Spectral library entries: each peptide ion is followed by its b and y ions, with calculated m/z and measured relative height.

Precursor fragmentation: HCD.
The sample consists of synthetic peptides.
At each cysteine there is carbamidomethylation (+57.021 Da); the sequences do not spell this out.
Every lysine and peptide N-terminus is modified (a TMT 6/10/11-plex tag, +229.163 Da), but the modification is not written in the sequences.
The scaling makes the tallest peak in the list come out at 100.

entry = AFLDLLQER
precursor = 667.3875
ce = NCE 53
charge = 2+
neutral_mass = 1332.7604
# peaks
* Peak: 175.119 / 60.0 [y(1)]
* Peak: 301.207 / 57.0 [b(1)]
* Peak: 304.162 / 9.0 [y(2)]
* Peak: 432.220 / 6.0 [y(3)]
* Peak: 448.276 / 45.0 [b(2)]
* Peak: 545.304 / 4.0 [y(4)]
* Peak: 561.360 / 16.0 [b(3)]
* Peak: 676.387 / 100.0 [b(4)]
* Peak: 773.415 / 1.0 [y(6)]
* Peak: 789.471 / 5.0 [b(5)]
* Peak: 886.499 / 1.0 [y(7)]

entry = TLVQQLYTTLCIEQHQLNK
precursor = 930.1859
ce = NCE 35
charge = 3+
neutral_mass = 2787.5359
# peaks
* Peak: 331.218 / 23.0 [b(1)]
* Peak: 376.276 / 82.0 [y(1)]
* Peak: 434.764 / 41.0 [y(5)++]
* Peak: 444.302 / 38.0 [b(2)]
* Peak: 490.319 / 56.0 [y(2)]
* Peak: 543.370 / 62.0 [b(3)]
* Peak: 603.403 / 89.0 [y(3)]
* Peak: 619.856 / 10.0 [y(8)++]
* Peak: 671.429 / 41.0 [b(4)]
* Peak: 699.872 / 10.0 [y(9)++]
* Peak: 731.461 / 96.0 [y(4)]
* Peak: 756.414 / 8.0 [y(10)++]
* Peak: 799.488 / 100.0 [b(5)]
* Peak: 857.461 / 9.0 [y(12)++]
* Peak: 868.520 / 74.0 [y(5)]
* Peak: 912.572 / 99.0 [b(6)]
* Peak: 938.993 / 12.0 [y(13)++]
* Peak: 995.535 / 8.0 [y(14)++]
* Peak: 996.579 / 30.0 [y(6)]
* Peak: 1029.548 / 9.0 [b(15)++]
* Peak: 1075.635 / 59.0 [b(7)]
* Peak: 1093.578 / 17.0 [b(16)++]
* Peak: 1125.621 / 54.0 [y(7)]
* Peak: 1176.683 / 34.0 [b(8)]
* Peak: 1238.705 / 22.0 [y(8)]
* Peak: 1277.730 / 19.0 [b(9)]
* Peak: 1390.814 / 14.0 [b(10)]
* Peak: 1398.736 / 21.0 [y(9)]
* Peak: 1550.845 / 9.0 [b(11)]

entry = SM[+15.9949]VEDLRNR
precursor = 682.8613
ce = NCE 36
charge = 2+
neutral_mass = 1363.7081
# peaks
* Peak: 175.119 / 37.9 [y(1)]
* Peak: 279.677 / 4.5 [y(4)++]
* Peak: 289.162 / 16.7 [y(2)]
* Peak: 317.202 / 18.2 [b(1)]
* Peak: 464.238 / 7.6 [b(2)]
* Peak: 538.784 / 4.5 [b(7)++]
* Peak: 558.347 / 100.0 [y(4)]
* Peak: 563.306 / 7.6 [b(3)]
* Peak: 595.805 / 12.1 [b(8)++]
* Peak: 673.374 / 22.7 [y(5)]
* Peak: 692.349 / 7.6 [b(4)]
* Peak: 802.417 / 6.1 [y(6)]
* Peak: 807.376 / 45.5 [b(5)]
* Peak: 901.485 / 4.5 [y(7)]
* Peak: 1190.604 / 9.1 [b(8)]

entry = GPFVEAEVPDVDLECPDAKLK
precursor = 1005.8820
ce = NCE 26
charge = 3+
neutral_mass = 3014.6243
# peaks
* Peak: 287.192 / 9.0 [b(1)]
* Peak: 376.276 / 14.0 [y(1)]
* Peak: 423.812 / 3.0 [y(3)++]
* Peak: 459.331 / 100.0 [y(4)++]
* Peak: 489.360 / 12.0 [y(2)]
* Peak: 531.313 / 4.0 [b(3)]
* Peak: 565.371 / 38.0 [y(6)++]
* Peak: 630.381 / 19.0 [b(4)]
* Peak: 645.386 / 53.0 [y(7)++]
* Peak: 709.908 / 15.0 [y(8)++]
* Peak: 759.424 / 16.0 [b(5)]
* Peak: 766.450 / 84.0 [y(9)++]
* Peak: 823.963 / 7.0 [y(10)++]
* Peak: 830.461 / 8.0 [b(6)]
* Peak: 846.618 / 4.0 [y(3)]
* Peak: 873.497 / 45.0 [y(11)++]
* Peak: 931.011 / 3.0 [y(12)++]
* Peak: 959.504 / 23.0 [b(7)]
* Peak: 979.537 / 61.0 [y(13)++]
* Peak: 1029.071 / 15.0 [y(14)++]
* Peak: 1058.572 / 59.0 [b(8)]
* Peak: 1093.593 / 5.0 [y(15)++]
* Peak: 1129.111 / 10.0 [y(16)++]
* Peak: 1193.632 / 8.0 [y(17)++]
* Peak: 1264.143 / 5.0 [b(19)++]
* Peak: 1270.652 / 10.0 [b(10)]
* Peak: 1289.765 / 9.0 [y(7)]
* Peak: 1320.685 / 3.0 [b(20)++]
* Peak: 1484.747 / 11.0 [b(12)]

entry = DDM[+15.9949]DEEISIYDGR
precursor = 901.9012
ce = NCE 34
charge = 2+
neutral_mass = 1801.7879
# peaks
* Peak: 175.119 / 9.0 [y(1)]
* Peak: 232.140 / 100.0 [y(2)]
* Peak: 345.197 / 14.0 [b(1)]
* Peak: 347.167 / 4.0 [y(3)]
* Peak: 460.224 / 31.0 [b(2)]
* Peak: 510.231 / 5.0 [y(4)]
* Peak: 607.260 / 1.0 [b(3)]
* Peak: 623.315 / 3.0 [y(5)]
* Peak: 710.347 / 5.0 [y(6)]
* Peak: 722.286 / 5.0 [b(4)]
* Peak: 823.431 / 9.0 [y(7)]
* Peak: 851.329 / 2.0 [b(5)]
* Peak: 952.473 / 4.0 [y(8)]
* Peak: 980.372 / 6.0 [b(6)]
* Peak: 1081.516 / 13.0 [y(9)]
* Peak: 1093.456 / 3.0 [b(7)]
* Peak: 1180.488 / 2.0 [b(8)]
* Peak: 1196.543 / 4.0 [y(10)]
* Peak: 1571.662 / 2.0 [b(11)]

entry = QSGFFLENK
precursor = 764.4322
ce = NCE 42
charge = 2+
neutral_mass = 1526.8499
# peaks
* Peak: 358.229 / 100.0 [b(1)]
* Peak: 376.276 / 55.0 [y(1)]
* Peak: 445.261 / 34.0 [b(2)]
* Peak: 490.319 / 59.0 [y(2)]
* Peak: 502.282 / 48.0 [b(3)]
* Peak: 619.361 / 33.0 [y(3)]
* Peak: 649.351 / 64.0 [b(4)]
* Peak: 732.445 / 22.0 [y(4)]
* Peak: 796.419 / 48.0 [b(5)]
* Peak: 879.514 / 13.0 [y(5)]
* Peak: 909.503 / 19.0 [b(6)]
* Peak: 1026.582 / 4.0 [y(6)]
* Peak: 1038.546 / 12.0 [b(7)]
* Peak: 1083.604 / 5.0 [y(7)]
* Peak: 1152.589 / 5.0 [b(8)]
* Peak: 1170.636 / 12.0 [y(8)]

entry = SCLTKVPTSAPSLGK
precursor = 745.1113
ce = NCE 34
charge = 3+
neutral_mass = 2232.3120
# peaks
* Peak: 317.202 / 5.9 [b(1)]
* Peak: 365.737 / 5.9 [y(5)++]
* Peak: 376.276 / 11.8 [y(1)]
* Peak: 433.297 / 23.5 [y(2)]
* Peak: 477.233 / 5.9 [b(2)]
* Peak: 524.815 / 47.1 [b(5)++]
* Peak: 546.381 / 5.9 [y(3)]
* Peak: 574.349 / 100.0 [b(6)++]
* Peak: 633.413 / 11.8 [y(4)]
* Peak: 673.399 / 17.7 [b(8)++]
* Peak: 716.915 / 35.3 [b(9)++]
* Peak: 730.466 / 70.6 [y(5)]
* Peak: 752.434 / 47.1 [b(10)++]
* Peak: 801.503 / 11.8 [y(6)]
* Peak: 844.476 / 5.9 [b(12)++]
* Peak: 888.535 / 11.8 [y(7)]
* Peak: 1048.623 / 5.9 [b(5)]
* Peak: 1086.636 / 35.3 [y(9)]
* Peak: 1147.691 / 5.9 [b(6)]

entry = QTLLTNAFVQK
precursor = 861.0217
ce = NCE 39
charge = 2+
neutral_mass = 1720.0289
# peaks
* Peak: 358.229 / 91.0 [b(1)]
* Peak: 376.276 / 94.0 [y(1)]
* Peak: 459.276 / 92.0 [b(2)]
* Peak: 468.279 / 2.0 [y(6)++]
* Peak: 504.334 / 76.0 [y(2)]
* Peak: 572.361 / 100.0 [b(3)]
* Peak: 603.403 / 47.0 [y(3)]
* Peak: 685.445 / 68.0 [b(4)]
* Peak: 750.471 / 34.0 [y(4)]
* Peak: 786.492 / 27.0 [b(5)]
* Peak: 821.508 / 23.0 [y(5)]
* Peak: 900.535 / 31.0 [b(6)]
* Peak: 935.551 / 23.0 [y(6)]
* Peak: 971.572 / 35.0 [b(7)]
* Peak: 1036.599 / 27.0 [y(7)]
* Peak: 1118.641 / 19.0 [b(8)]
* Peak: 1149.683 / 14.0 [y(8)]
* Peak: 1217.709 / 8.0 [b(9)]
* Peak: 1262.767 / 7.0 [y(9)]
* Peak: 1345.768 / 4.0 [b(10)]
* Peak: 1363.815 / 9.0 [y(10)]

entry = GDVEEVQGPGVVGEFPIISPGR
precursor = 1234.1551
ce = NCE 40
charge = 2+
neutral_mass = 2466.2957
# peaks
* Peak: 175.119 / 15.0 [y(1)]
* Peak: 232.140 / 1.0 [y(2)]
* Peak: 287.192 / 7.0 [b(1)]
* Peak: 329.193 / 24.0 [y(3)]
* Peak: 402.219 / 79.0 [b(2)]
* Peak: 416.225 / 25.0 [y(4)]
* Peak: 501.287 / 25.0 [b(3)]
* Peak: 529.309 / 10.0 [y(5)]
* Peak: 630.330 / 53.0 [b(4)]
* Peak: 642.393 / 3.0 [y(6)]
* Peak: 739.446 / 28.0 [y(7)]
* Peak: 759.372 / 100.0 [b(5)]
* Peak: 858.441 / 39.0 [b(6)]
* Peak: 886.515 / 30.0 [y(8)]
* Peak: 986.499 / 39.0 [b(7)]
* Peak: 1015.557 / 5.0 [y(9)]
* Peak: 1043.521 / 22.0 [b(8)]
* Peak: 1072.579 / 19.0 [y(10)]
* Peak: 1171.647 / 16.0 [y(11)]
* Peak: 1197.595 / 11.0 [b(10)]
* Peak: 1270.715 / 4.0 [y(12)]
* Peak: 1296.663 / 9.0 [b(11)]
* Peak: 1327.737 / 6.0 [y(13)]
* Peak: 1395.732 / 4.0 [b(12)]
* Peak: 1424.790 / 25.0 [y(14)]
* Peak: 1481.811 / 36.0 [y(15)]
* Peak: 1581.796 / 4.0 [b(14)]
* Peak: 1609.870 / 15.0 [y(16)]
* Peak: 1708.938 / 11.0 [y(17)]
* Peak: 1728.864 / 3.0 [b(15)]
* Peak: 1837.981 / 6.0 [y(18)]
* Peak: 1967.023 / 4.0 [y(19)]